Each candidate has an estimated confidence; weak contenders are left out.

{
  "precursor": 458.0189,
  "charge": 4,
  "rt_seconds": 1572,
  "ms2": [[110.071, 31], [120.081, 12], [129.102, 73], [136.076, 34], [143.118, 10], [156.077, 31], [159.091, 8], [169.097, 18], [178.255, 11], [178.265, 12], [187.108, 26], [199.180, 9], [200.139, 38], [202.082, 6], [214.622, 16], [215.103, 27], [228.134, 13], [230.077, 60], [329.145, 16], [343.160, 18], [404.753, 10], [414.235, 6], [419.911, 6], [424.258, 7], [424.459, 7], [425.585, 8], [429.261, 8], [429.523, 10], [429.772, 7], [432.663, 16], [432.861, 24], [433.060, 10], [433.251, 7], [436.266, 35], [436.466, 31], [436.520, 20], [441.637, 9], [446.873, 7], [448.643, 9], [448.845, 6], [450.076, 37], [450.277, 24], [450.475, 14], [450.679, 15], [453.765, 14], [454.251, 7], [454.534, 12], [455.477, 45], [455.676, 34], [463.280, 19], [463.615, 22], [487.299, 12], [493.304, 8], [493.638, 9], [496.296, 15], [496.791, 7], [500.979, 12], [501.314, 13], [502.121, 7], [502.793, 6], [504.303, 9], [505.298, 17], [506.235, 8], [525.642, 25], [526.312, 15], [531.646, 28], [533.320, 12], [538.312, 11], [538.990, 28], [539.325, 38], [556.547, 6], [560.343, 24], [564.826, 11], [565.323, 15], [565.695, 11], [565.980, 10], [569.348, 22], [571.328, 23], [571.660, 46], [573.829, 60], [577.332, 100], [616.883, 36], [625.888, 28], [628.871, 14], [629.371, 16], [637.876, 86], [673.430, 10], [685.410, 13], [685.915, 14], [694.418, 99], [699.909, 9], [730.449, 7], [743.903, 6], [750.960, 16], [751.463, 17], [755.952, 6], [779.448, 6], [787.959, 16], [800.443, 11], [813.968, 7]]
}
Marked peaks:
- 110.071: Imm-H
- 156.077: y1
- 187.108: a2
- 215.103: b2
- 329.145: b3
- 343.160: int(DNI)
- 425.585: y11^3
- 433.251: y15^4
- 453.765: parent-NH3^4
- 463.280: y12^3
- 463.615: y12^3+i
- 500.979: y13^3
- 501.314: y13^3+i
- 502.793: y8^2
- 538.312: y9^2
- 538.990: y14^3
- 539.325: y14^3+i
- 564.826: y10-H2O^2
- 565.323: y10-H2O^2+i
- 573.829: y10^2
- 577.332: y15^3
- 628.871: y11-H2O^2
- 629.371: y11-H2O^2+i
- 637.876: y11^2
- 685.410: y12-H2O^2
- 685.915: y12-H2O^2+i
- 694.418: y12^2
- 750.960: y13^2
- 751.463: y13^2+i
Top candidate: VDNIIKAAPRKRVPDH, probability 99%
Formula: C80H137N27O22
Theoretical neutral mass: 1828.0431 Da
Error: +1.8 ppm
Intensity explained: 40%
Taxon: Homo sapiens
Measured neutral mass: 1828.046 Da
Residues whose order the peaks leave open: P9-D15

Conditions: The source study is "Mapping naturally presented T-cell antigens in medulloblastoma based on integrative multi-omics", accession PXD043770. The material is from Homo sapiens. Sample conditions: material: brain tumor tissue; clinical group: medulloblastoma; extract: HLA class II immunoprecipitation (Tü39 and L243). No enzymatic digestion preceded the measurement of these peptides. Instrument and fragmentation method: Orbitrap Fusion Lumos, HCD.